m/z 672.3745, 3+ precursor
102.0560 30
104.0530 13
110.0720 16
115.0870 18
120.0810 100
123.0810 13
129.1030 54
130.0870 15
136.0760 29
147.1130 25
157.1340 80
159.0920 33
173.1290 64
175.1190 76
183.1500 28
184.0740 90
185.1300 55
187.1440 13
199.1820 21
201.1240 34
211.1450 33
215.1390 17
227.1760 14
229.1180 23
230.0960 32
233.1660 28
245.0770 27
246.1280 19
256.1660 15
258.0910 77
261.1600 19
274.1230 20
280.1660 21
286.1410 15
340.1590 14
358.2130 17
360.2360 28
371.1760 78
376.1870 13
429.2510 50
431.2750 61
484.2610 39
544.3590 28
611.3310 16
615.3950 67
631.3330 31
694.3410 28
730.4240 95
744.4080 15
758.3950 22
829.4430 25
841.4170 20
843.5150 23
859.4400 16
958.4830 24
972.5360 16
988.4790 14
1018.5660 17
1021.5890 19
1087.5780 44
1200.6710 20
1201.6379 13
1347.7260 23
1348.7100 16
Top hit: LAPC(cam)LIFIDEIDAIAGKR, 99%
Chemical formula: C91H151N23O26S
Theoretical neutral mass: 2014.0921 Da
Share of listed intensity explained: 45%
Species: Neurospora crassa
Order taken from the database: L1-A2, P3-I6, G16-K17
Marked peaks: 102.0560 = imm(E), 120.0810 = imm(F), 157.1340 = a2+, 175.1190 = y1+, 185.1300 = b2+, 256.1660 = AIA internal, 360.2360 = y3+, 371.1760 = PC(cam)L internal, 376.1870 = FID internal, 431.2750 = y4+, 484.2610 = PC(cam)LI internal, 544.3590 = y5+, 615.3950 = y6+, 631.3330 = PC(cam)LIF internal, 730.4240 = y7+, 843.5150 = y8+, 972.5360 = y9+, 1087.5780 = y10+, 1200.6710 = y11+, 1347.7260 = y12+

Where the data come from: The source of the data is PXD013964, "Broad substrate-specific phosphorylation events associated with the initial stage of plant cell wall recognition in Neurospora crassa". The sample originates from Neurospora crassa. Sample details: strain: FGSC 2489; genotype: wild type; medium: Vogel's salts, pre-grown on 2% sucrose; treatment: D-xylose; dose: 2 mM; time: 2 minute. Protease used: trypsin. Tandem mass spectra were obtained on Q Exactive.